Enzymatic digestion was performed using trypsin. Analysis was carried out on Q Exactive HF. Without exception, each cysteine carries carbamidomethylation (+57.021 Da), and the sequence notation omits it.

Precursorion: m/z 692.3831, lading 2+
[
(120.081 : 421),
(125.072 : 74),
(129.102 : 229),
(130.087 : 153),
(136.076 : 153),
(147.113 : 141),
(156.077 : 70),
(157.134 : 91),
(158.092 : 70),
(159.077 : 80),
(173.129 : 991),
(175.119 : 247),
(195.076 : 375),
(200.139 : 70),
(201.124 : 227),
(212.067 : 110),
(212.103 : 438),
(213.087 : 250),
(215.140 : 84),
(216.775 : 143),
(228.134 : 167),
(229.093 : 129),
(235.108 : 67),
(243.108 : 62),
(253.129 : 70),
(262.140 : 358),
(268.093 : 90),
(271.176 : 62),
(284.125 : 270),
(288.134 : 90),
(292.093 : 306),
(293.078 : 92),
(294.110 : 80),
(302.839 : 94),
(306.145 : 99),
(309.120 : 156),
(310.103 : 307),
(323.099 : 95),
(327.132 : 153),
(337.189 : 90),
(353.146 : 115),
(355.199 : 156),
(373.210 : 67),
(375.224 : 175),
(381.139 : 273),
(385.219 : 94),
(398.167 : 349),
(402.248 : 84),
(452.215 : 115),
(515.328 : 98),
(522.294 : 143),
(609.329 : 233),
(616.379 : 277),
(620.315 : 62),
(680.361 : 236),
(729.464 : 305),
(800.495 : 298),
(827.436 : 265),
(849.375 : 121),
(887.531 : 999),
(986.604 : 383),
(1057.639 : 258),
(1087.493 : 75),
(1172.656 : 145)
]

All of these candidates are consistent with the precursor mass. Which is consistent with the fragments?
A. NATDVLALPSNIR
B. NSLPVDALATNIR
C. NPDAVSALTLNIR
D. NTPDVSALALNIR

C (NPDAVSALTLNIR). Matched ions (b and y): 2 for A, 2 for B, 13 for C and 3 for D.

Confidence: 0.99
Annotation: 887.531 y8+, 212.103 b2+, 986.604 y9+, 195.076 b2-NH3+, 398.167 b4+, 310.103 b3-NH3+, 729.464 y6+, 800.495 y7+, 616.379 y5+, 381.139 b4-NH3+, 284.125 int(PDA), 1057.639 y10+, 213.087 int(PD), 175.119 y1+, 228.134 int(LN), 309.120 b3-H2O+, 327.132 b3+, 1172.656 y11+, 515.328 y4+, 385.219 y3-NH3+, 402.248 y3+, 215.140 int(LT), 159.077 int(SA), 158.092 y1-NH3+, 200.139 int(LN-CO), 373.210 int(SALT), 271.176 y2-NH3+
Likely also present: SLNNQFASFIDK (2+, m/z 692.35): 147.113 y1+, 201.124 b2+, 262.140 y2+, 375.224 y3+, 522.294 y4+, 609.329 y5+, 680.361 y6+, 827.436 y7+